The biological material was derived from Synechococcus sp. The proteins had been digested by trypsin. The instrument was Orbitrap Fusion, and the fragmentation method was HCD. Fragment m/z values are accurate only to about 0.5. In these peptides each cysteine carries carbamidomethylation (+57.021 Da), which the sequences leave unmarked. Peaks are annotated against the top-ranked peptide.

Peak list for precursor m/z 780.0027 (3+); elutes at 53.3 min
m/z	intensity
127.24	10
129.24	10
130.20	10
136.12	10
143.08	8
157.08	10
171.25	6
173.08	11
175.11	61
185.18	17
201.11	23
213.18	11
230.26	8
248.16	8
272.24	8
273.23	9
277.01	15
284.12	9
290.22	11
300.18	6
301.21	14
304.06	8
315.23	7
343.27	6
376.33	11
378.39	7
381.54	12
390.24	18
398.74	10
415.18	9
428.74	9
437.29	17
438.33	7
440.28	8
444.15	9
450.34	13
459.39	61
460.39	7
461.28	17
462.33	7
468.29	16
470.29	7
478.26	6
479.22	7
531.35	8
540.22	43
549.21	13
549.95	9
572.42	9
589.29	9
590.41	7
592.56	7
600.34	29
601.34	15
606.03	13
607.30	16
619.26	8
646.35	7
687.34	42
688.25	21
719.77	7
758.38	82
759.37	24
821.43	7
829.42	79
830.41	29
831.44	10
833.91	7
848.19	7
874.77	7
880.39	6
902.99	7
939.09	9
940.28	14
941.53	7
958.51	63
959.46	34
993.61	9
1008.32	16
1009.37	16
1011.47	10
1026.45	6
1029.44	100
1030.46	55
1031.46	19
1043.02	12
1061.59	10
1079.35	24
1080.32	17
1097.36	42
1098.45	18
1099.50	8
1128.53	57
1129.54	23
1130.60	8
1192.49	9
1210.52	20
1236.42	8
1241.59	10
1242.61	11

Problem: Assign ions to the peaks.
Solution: imm Y (136.12), y(1) (175.11), y(2) (290.22), y(7)^2+ (415.18), y(3) (437.29), y(3) isotope (438.33), b(4) (479.22), b(10)-H2O^2+ (540.22), b(10)^2+ (549.21), b(5)-H2O (589.29), y(4) (600.34), y(4) isotope (601.34), b(11)^2+ (606.03), b(5) (607.30), y(5) (687.34), y(5) isotope (688.25), y(6) (758.38), y(6) isotope (759.37), y(7) (829.42), y(7) isotope (830.41), y(8)-NH3 (941.53), y(8) (958.51), y(8) isotope (959.46), b(9)-NH3 (1009.37), y(9)-H2O (1011.47), b(9) (1026.45), y(9) (1029.44), y(9) isotope (1030.46), b(10) (1097.36), b(10) isotope (1098.45), y(10) (1128.53), y(10) isotope (1129.54), b(11)-H2O (1192.49), b(11) (1210.52), y(11) (1241.59)

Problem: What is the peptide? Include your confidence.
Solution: M(ox)ETTQGDCSALVAEAASYFDR, probability 0.99

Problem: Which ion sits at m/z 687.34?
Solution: What appears at m/z 687.34 is y(5), namely the last 5 residues (SYFDR), charge 1+.

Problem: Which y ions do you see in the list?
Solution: y1, y2, y3, y4, y5, y6, y7, y8, y9, y10 and y11.

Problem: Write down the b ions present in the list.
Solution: b4, b5, b9, b10 and b11.